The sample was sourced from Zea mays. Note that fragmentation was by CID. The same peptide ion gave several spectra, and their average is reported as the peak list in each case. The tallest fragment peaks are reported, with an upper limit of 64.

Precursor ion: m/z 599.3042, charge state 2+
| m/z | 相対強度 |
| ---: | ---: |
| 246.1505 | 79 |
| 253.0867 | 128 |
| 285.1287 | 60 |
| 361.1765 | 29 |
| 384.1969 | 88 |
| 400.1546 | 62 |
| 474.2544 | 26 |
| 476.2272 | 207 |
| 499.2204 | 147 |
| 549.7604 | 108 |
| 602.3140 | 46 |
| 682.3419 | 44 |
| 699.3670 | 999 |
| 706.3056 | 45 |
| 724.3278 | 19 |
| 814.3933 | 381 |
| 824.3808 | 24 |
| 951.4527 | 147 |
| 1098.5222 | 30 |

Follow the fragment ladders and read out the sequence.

The 2+ precursor ion, m/z 599.3042, has neutral mass 1196.594 Da.

Reading the y ions from the C-terminus, with water plus a proton (19.018) as the start:
y2 246.1505: +227.1327 = a gap that may be A + R, or L/I + N, or Q + V (this step gives no order)
y3 361.1765: +115.0260 = D
y4 474.2544: +113.0779 = L/I
y5 602.3140: +128.0596 = Q
y6 699.3670: +97.0530 = P
y7 814.3933: +115.0263 = D
y8 951.4527: +137.0594 = H
y9 1098.5222: +147.0695 = F
Beyond the last y ion, up to the whole peptide (MH+): 99.08 = V

Take a proton (1.007) as the start and read the b series from the N-terminus:
b ion 384.1969: +383.1896 = a stretch that the mass alone does not identify
b ion 499.2204: +115.0235 = D
b ion 724.3278: +225.1074 = a gap that may be P + Q (this step gives no order)

Sequence with mass gaps: VFHDPQLD<227.1327>. I and L are not distinguished.

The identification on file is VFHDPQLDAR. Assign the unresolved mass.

227.1327: AR, 227.138 by calculation
Its calculated mass is 1196.594 Da, and the precursor gives 1196.594.

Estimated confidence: firm
Annotated peaks: {"246.1505": "y2", "253.0867": "internal-HD", "285.1287": "internal-FH", "361.1765": "y3", "384.1969": "b3", "400.1546": "internal-FHD", "474.2544": "y4", "476.2272": "y8++", "499.2204": "b4", "549.7604": "y9++", "602.3140": "y5", "682.3419": "y6-NH3", "699.3670": "y6", "724.3278": "b6", "814.3933": "y7", "951.4527": "y8", "1098.5222": "y9"}